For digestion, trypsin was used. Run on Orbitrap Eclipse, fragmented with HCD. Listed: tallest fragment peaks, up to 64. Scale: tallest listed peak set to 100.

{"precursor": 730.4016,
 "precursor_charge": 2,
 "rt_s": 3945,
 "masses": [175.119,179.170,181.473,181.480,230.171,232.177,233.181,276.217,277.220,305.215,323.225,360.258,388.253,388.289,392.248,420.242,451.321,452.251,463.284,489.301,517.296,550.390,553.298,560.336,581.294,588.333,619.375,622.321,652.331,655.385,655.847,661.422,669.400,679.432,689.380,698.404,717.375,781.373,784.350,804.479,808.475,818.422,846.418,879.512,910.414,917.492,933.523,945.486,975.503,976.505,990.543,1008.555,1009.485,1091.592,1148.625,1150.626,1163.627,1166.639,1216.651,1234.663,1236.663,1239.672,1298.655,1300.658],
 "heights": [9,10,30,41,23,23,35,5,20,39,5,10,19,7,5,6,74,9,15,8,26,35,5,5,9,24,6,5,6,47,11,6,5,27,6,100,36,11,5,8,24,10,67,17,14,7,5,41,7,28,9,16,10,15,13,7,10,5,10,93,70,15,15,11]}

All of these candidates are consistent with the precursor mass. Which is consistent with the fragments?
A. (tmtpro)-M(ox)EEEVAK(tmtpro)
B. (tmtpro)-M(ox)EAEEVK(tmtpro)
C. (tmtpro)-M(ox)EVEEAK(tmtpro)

B fits best.

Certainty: 99%
Labelled peaks:
intact tag: 305.215
y1: 451.321
b1: 452.251
b2-CH4SO: 517.296
y2: 550.390
a2: 553.298
b2: 581.294
b3-CH4SO: 588.333
b3: 652.331
y3-H2O: 661.422
y3: 679.432
prec-CH4SO++: 698.404
b4-CH4SO: 717.375
b4: 781.373
y4: 808.475
b5-CH4SO: 846.418
y5: 879.512
b5: 910.414
b6-CH4SO: 945.486
y6-H2O: 990.543
y6: 1008.555
b6: 1009.485